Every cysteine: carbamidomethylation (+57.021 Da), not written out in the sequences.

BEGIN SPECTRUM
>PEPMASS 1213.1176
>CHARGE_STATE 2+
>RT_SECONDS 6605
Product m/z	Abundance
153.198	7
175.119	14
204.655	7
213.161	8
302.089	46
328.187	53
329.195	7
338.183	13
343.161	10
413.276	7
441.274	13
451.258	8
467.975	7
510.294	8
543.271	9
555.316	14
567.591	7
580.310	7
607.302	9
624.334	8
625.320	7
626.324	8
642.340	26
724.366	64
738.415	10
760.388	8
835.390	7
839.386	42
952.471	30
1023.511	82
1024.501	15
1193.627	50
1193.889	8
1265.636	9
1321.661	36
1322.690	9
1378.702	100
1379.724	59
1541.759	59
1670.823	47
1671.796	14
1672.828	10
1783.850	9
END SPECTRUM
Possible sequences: {"VLDLNSLEYGGAGIALDGSEIYR": "high"}
Mods: none
Molecular formula: C107H169N27O37
Theoretical neutral mass: 2424.2173 Da
Precursor error: +1.4 ppm
Protein: Universal stress protein (BSQ49_00220, A0A3Q8CKZ3)
Residues: 42-64
Organism: Liquorilactobacillus hordei
Residues whose order the peaks leave open: V1-L2, G11-A12, G13-I14, G18-S19
Identified fragments:
175.119,y1
338.183,y2
451.258,y3
580.310,y4
724.366,y6
839.386,y7
952.471,y8
1023.511,y9
1193.627,y11
1321.661,y13
1378.702,y14
1541.759,y15
1670.823,y16
213.161,b2
328.187,b3
441.274,b4
555.316,b5
642.340,b6
624.334,b6-18
625.320,b6-17
738.415,b7-17
413.276,a4
343.161,internal DLN

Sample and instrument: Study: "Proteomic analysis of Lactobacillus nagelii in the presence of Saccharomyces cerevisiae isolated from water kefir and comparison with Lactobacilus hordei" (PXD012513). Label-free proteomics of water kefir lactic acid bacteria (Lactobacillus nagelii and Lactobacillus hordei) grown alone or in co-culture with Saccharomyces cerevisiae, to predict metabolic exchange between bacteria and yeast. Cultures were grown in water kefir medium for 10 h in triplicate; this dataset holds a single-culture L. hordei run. Experimental condition: organism: Liquorilactobacillus hordei; strain: TMW 1.1822; material: whole culture cells; treatment: none (single culture); time: 10 hour; medium: water kefir medium. The proteins had been digested by trypsin. The instrument in this experiment was Q Exactive HF; ions were fragmented by HCD.